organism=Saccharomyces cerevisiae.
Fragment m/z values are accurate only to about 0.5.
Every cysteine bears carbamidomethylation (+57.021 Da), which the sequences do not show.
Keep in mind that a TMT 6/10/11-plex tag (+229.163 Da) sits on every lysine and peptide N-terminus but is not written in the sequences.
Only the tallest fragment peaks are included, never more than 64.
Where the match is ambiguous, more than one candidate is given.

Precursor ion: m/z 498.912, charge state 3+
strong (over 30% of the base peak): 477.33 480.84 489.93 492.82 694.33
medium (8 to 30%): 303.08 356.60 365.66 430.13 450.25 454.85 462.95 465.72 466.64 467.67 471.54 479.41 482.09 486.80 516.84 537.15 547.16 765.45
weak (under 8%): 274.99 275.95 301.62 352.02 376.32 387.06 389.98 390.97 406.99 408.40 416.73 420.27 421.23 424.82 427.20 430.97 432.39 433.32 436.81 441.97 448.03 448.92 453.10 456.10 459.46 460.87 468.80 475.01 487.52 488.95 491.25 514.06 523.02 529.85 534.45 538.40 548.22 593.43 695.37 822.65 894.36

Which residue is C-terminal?
Arginine, symbol R.

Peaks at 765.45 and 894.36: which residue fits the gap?
The interval measures 128.91 and matches glutamate (E), residue mass 129.04.

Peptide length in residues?
Length: 10 residues.

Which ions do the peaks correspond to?
365.66 is b4++, 430.13 is b5++, 491.25 is y8++, 492.82 is precursor-H2O+++, 537.15 is y4, 765.45 is y6, 894.36 is y7

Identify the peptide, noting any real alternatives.
M(ox)HSEEVFNTR [0.98]

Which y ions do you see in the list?
y4, y6, y7 and y8.

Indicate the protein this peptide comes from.
tRNA (adenine(58)-N(1))-methyltransferase catalytic subunit TRM61 (GCD14, P46959), residues 33 to 42.